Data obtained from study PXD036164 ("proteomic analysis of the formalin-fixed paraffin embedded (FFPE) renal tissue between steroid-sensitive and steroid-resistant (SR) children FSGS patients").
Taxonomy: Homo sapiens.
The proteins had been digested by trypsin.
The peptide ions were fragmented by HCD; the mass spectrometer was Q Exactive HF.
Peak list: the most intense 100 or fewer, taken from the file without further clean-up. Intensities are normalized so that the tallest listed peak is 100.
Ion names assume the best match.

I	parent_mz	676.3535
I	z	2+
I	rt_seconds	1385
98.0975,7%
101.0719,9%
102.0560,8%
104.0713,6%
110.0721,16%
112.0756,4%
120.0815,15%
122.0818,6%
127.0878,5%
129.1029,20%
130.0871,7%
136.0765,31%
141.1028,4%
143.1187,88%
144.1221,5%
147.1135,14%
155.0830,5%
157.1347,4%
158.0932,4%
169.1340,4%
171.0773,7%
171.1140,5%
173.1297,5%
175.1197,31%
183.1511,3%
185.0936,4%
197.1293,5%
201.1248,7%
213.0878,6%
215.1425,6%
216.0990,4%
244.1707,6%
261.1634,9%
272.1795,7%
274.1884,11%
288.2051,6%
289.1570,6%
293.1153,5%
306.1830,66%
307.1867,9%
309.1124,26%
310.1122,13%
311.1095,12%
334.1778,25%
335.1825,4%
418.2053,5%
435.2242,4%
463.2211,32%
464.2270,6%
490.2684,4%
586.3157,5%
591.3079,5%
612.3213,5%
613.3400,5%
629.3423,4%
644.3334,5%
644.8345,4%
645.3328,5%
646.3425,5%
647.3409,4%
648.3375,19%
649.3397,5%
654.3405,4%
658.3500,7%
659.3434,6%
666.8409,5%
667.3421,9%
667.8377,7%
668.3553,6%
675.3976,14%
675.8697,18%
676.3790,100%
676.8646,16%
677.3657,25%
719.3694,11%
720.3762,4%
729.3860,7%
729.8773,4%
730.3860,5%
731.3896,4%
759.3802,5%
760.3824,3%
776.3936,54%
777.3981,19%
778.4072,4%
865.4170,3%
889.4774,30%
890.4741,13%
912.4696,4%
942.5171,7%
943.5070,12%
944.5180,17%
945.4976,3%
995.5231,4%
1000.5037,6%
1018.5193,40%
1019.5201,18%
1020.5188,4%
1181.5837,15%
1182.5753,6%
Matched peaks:
175.1197,y(1)+ +R
274.1884,y(2)+ +V
490.2684,y(4)+ +SE
591.3079,y(5)+ +T
648.3375,y(6)+ +G
719.3694,y(7)+ +A
776.3936,y(8)+ +G
889.4774,y(9)+ +I
1018.5193,y(10)+ +E
1181.5837,y(11)+ +Y
171.1140,b(1)+ +[Carbamidomethyl]-L
334.1778,b(2)+ +Y
463.2211,b(3)+ +E
158.0932,y(1)-NH3+
1000.5037,y(10)-H2O+
143.1187,a(1)+
306.1830,a(2)+
435.2242,a(3)+
667.3421,prec-H2O++
293.1153,internal YE
102.0560,immonium E
136.0765,immonium Y
144.1221,a(1)+ isotope
307.1867,a(2)+ isotope
335.1825,b(2)+ isotope
464.2270,b(3)+ isotope
649.3397,y(6)+ isotope
667.8377,prec-H2O++ isotope
720.3762,y(7)+ isotope
777.3981,y(8)+ isotope
778.4072,y(8)+ 2nd isotope
890.4741,y(9)+ isotope
1019.5201,y(10)+ isotope
1020.5188,y(10)+ 2nd isotope
Likeliest peptide: [Carbamidomethyl]-LYEIGAGTSEVR
Estimated probability: 85%
Lower-ranked matches: anything else, probability 15%
Mods: carbamidomethylation on the N-terminus
Chemical formula: C58H94N16O21
Calculated mass: 1350.6779 Da
Error: +10.7 ppm
Intensity explained: 51%
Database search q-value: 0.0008
Species: Homo sapiens
Neutral mass: 1350.692 Da
Residues whose order the peaks leave open: S9-E10